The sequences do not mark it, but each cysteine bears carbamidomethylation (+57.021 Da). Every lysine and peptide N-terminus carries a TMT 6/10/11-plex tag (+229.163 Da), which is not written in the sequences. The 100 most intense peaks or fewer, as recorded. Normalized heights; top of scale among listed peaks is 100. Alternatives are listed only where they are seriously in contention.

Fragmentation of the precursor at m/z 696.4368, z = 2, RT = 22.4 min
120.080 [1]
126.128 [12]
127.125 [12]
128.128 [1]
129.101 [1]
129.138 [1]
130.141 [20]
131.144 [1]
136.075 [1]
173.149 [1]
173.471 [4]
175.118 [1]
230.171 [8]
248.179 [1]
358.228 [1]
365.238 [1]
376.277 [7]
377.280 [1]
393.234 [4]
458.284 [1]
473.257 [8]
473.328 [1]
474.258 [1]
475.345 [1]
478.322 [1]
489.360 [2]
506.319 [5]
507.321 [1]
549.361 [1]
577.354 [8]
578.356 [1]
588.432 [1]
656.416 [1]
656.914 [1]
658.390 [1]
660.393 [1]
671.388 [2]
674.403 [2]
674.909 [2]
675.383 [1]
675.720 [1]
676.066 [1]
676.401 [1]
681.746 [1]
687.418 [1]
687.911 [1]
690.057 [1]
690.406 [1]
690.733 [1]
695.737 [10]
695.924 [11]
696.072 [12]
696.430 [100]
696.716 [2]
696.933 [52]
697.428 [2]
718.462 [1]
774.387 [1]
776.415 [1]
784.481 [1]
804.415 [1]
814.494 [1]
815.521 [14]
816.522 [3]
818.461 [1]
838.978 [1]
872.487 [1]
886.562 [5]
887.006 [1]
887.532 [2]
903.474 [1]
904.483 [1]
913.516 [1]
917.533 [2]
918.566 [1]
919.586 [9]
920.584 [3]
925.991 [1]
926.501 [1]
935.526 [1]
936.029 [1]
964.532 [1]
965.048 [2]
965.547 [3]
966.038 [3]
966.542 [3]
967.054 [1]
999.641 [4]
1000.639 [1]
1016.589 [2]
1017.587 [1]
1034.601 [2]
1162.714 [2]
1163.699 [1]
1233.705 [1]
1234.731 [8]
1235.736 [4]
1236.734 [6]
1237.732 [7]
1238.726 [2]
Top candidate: YLAPGSVVK (near certain, 99%)
Modified residues: only the fixed ones
Calculated monoisotopic mass: 1390.8590 Da
Precursor error: +0.0 ppm
Explained intensity: 29%
Source protein: Hydroxyproline-rich cell wall protein (CHLRE_16g693601v5, A0A2K3CSD6)
Species: Chlamydomonas reinhardtii
Observed mass: 1390.859 Da
Marked peaks: 126.13 tag reporter, 127.13 tag reporter, 128.13 tag reporter, 129.14 tag reporter, 130.14 tag reporter, 131.14 tag reporter, 136.08 Imm-Y, 230.17 tag ion, 365.24 a1, 376.28 y1, 377.28 y1+i, 393.23 b1, 475.35 y2, 478.32 a2, 506.32 b2, 507.32 b2+i, 549.36 a3, 577.35 b3, 578.36 b3+i, 674.40 b4, 718.46 y5, 815.52 y6, 816.52 y6+i, 818.46 b6, 886.56 y7, 917.53 b7, 999.64 y8, 1000.64 y8+i, 1016.59 b8, 1017.59 b8+i

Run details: Organism of origin: Chlamydomonas reinhardtii. Sample details: material: extracellular vesicles from culture medium. Peptides were generated by digestion with trypsin. Acquisition details: instrument Orbitrap Fusion, fragmentation HCD.